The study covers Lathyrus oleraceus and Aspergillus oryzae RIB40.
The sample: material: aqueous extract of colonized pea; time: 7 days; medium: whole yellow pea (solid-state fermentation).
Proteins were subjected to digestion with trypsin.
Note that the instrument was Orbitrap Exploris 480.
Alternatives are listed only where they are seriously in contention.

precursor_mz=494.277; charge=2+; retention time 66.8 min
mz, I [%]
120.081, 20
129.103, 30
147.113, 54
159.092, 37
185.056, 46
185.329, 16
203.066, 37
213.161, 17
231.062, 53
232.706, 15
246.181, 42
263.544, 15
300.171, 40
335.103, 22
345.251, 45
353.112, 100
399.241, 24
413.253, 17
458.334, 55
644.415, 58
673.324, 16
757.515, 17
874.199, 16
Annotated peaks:
129.103 y1-H2O
147.113 y1
159.092 imm. W
203.066 a2
213.161 internal-IV
231.062 b2
246.181 y2
300.171 internal-LW
345.251 y3
399.241 internal-WIV
413.253 internal-LWI
458.334 y4
644.415 y5
Candidate peptides:
- DDLWIVVK 99%
PTMs: none | Calculated mass: 986.5437 Da | Share of listed intensity explained: 64% | Bond coverage: 6 of 7 | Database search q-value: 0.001 | Protein's organism: Aspergillus oryzae | Precursor neutral mass: 986.539 Da | Stretches of unproven order: none